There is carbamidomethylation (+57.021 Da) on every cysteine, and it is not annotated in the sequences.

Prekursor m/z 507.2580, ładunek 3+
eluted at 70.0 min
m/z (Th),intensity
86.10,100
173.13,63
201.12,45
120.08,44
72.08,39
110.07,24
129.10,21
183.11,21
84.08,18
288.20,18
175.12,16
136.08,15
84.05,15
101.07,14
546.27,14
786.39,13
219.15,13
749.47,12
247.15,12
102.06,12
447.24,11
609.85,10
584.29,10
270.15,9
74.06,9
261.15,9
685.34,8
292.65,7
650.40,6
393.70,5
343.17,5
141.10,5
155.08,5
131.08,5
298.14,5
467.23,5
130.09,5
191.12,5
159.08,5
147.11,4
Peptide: EVSISAFTTHSQGR
ID confidence: 0.99
Calculated monoisotopic mass: 1518.7427 Da
Bond coverage: 7 of 13
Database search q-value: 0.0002
Protein match: Tsukushi (Tsku, Q8CBR6)
Protein positions: 146-159
Observed mass: 1518.752 Da
Stretches of unproven order: E1-I4, S5-A6, S11-G13
Peak identities:
72.08,V immonium
74.06,T immonium
84.05,E-H2O immonium
86.10,L/I immonium
101.07,Q immonium
102.06,a1
110.07,H immonium
120.08,F immonium
131.08,int. SA-CO
159.08,int. SA
175.12,y1
201.12,a2
292.65,y5^2
298.14,b3-H2O
343.17,y6^2
393.70,y7^2
447.24,y4
467.23,y8^2
546.27,y10^2
584.29,y5
685.34,y6
786.39,y7

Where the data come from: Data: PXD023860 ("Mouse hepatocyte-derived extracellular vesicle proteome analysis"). Species sampled: Mus musculus. EVs from 48 h serum-free AML12 conditioned medium by sequential centrifugation and double 100,000 g ultracentrifugation; Rapigest lysis, reduction, alkylation, trypsin digestion; nanoLC-MS/MS on Q Exactive, positive mode, top-10 DDA, m/z 400-1600. The enzyme used for digestion was trypsin. The peptides were measured on Q Exactive.